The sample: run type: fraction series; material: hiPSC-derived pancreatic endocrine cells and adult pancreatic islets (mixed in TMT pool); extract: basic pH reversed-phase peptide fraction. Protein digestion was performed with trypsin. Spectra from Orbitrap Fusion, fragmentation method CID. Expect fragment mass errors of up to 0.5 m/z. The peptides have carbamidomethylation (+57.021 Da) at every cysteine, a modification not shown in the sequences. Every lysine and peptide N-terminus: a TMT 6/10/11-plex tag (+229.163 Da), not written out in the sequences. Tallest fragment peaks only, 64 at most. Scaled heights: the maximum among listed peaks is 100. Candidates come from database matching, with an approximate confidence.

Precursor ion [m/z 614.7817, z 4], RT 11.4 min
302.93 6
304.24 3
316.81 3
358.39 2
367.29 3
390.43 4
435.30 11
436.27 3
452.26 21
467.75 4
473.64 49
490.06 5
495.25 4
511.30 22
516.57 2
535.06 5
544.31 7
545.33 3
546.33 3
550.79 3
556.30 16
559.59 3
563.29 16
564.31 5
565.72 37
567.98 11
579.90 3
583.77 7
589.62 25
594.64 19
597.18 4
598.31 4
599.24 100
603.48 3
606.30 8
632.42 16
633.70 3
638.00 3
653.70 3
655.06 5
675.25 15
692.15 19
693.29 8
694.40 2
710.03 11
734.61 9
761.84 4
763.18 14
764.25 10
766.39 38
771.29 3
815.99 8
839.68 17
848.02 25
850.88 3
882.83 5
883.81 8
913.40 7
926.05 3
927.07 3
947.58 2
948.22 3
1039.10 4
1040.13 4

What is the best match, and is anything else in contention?
HQHM[Oxidation]HDRDDLYAEQMER, probability 0.99

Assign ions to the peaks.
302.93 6 ?
304.24 3 y2
316.81 3 ?
358.39 2 ?
367.29 3 b1
390.43 4 ?
435.30 11 y3
436.27 3 y3 iso1
452.26 21 ?
467.75 4 ?
473.64 49 b9+++
490.06 5 ?
495.25 4 b2
511.30 22 y8-H2O++ or b10+++
516.57 2 ?
535.06 5 ?
544.31 7 ?
545.33 3 ?
546.33 3 ?
550.79 3 ?
556.30 16 ?
559.59 3 ?
563.29 16 y4
564.31 5 y4 iso1
565.72 37 b11+++
567.98 11 ?
579.90 3 ?
583.77 7 ?
589.62 25 ?
594.64 19 b7++
597.18 4 ?
598.31 4 ?
599.24 100 ?
603.48 3 ?
606.30 8 ?
632.42 16 b3
633.70 3 ?
638.00 3 ?
653.70 3 ?
655.06 5 ?
675.25 15 y5-NH3
692.15 19 y5
693.29 8 y5 iso1
694.40 2 ?
710.03 11 ?
734.61 9 ?
761.84 4 ?
763.18 14 y6
764.25 10 ?
766.39 38 ?
771.29 3 ?
815.99 8 ?
839.68 17 y13++
848.02 25 ?
850.88 3 ?
882.83 5 ?
883.81 8 ?
913.40 7 ?
926.05 3 ?
927.07 3 ?
947.58 2 b13++
948.22 3 ?
1039.10 4 ?
1040.13 4 ?